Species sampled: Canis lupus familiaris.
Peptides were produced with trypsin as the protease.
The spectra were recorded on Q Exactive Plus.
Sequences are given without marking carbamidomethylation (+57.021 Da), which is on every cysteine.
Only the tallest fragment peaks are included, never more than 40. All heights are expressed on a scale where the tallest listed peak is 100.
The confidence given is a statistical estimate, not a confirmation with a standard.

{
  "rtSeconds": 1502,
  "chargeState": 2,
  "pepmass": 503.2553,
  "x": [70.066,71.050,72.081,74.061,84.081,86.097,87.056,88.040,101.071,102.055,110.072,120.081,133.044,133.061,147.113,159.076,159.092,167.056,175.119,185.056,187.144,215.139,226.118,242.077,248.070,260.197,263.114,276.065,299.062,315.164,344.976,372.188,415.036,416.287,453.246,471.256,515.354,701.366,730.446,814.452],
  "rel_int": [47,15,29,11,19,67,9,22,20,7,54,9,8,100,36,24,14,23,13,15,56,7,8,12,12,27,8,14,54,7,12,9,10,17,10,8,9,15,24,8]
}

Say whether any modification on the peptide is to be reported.
No, there is none to report.

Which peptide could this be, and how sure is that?
DCGSAVGVIK (0.99)

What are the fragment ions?
mz,ion
147.113,y1
260.197,y2
416.287,y4
515.354,y5
730.446,y8
276.065,b2
88.040,a1
248.070,a2
315.164,GSAV internal
72.081,immonium V
84.081,immonium K-NH3
86.097,immonium L/I
133.044,immonium C(cam)

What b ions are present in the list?
b2.